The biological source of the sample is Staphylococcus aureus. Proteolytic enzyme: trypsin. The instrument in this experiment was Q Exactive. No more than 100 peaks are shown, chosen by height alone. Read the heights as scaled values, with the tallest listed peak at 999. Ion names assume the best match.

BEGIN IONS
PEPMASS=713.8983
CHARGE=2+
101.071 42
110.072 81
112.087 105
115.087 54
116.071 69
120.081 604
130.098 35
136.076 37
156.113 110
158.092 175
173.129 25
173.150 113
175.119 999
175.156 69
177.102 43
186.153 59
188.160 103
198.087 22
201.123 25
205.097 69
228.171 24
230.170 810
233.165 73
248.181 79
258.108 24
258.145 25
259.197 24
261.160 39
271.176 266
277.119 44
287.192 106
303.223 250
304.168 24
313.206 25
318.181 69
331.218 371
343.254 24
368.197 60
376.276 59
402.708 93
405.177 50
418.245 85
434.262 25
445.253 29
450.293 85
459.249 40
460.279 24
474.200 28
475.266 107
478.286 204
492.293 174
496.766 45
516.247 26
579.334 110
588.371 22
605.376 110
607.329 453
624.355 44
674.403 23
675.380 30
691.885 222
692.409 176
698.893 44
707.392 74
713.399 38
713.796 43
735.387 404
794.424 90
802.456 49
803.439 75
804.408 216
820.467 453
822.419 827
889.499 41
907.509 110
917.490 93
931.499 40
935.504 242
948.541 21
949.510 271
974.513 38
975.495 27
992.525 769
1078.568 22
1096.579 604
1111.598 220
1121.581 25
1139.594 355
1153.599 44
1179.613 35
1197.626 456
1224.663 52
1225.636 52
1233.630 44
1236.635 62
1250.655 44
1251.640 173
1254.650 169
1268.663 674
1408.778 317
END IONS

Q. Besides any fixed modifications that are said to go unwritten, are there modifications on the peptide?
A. Yes, it carries a TMT 6/10/11-plex tag on the N-terminus.

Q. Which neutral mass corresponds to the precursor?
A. 1425.782 Da. Working: subtract the proton mass 1.00728 from the m/z, then multiply by 2.

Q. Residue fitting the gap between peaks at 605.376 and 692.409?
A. Spacing 87.033 -> serine (S), residue mass 87.032.

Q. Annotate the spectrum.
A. 175.119 is y(1) +R; 492.293 is y(4) +GFL; 605.376 is y(5) +I; 692.409 is y(6) +S; 820.467 is y(7) +Q; 949.510 is y(8) +E; 1096.579 is y(9) +F; 331.218 is b(1) +[+229.1629]-T; 478.286 is b(2) +F; 607.329 is b(3) +E; 735.387 is b(4) +Q; 822.419 is b(5) +S; 935.504 is b(6) +I; 992.525 is b(7) +G; 1139.594 is b(8) +F; 158.092 is y(1)-17; 271.176 is y(2)-17; 418.245 is y(3)-17; 674.403 is y(6)-18; 675.380 is y(6)-17; 802.456 is y(7)-18; 803.439 is y(7)-17; 931.499 is y(8)-18; 1078.568 is y(9)-18; 460.279 is b(2)-18; 804.408 is b(5)-18; 917.490 is b(6)-18; 974.513 is b(7)-18; 975.495 is b(7)-17; 1121.581 is b(8)-18; 303.223 is a(1); 450.293 is a(2); 579.334 is a(3); 707.392 is a(4); 794.424 is a(5); 907.509 is a(6); 1111.598 is a(8); 173.129 is int SI-28; 177.102 is int GF-28; 201.123 is int SI; 205.097 is int GF; 233.165 is int FL-28; 258.108 is int EQ; 258.145 is int SIG; 261.160 is int FL; 277.119 is int FE; 318.181 is int IGF; 405.177 is int FEQ; 101.071 is Q immonium; 112.087 is R-17 immonium; 120.081 is F immonium; 230.170 is whole tag

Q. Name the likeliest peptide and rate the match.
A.
* [+229.1629]-TFEQSIGFLR [0.99]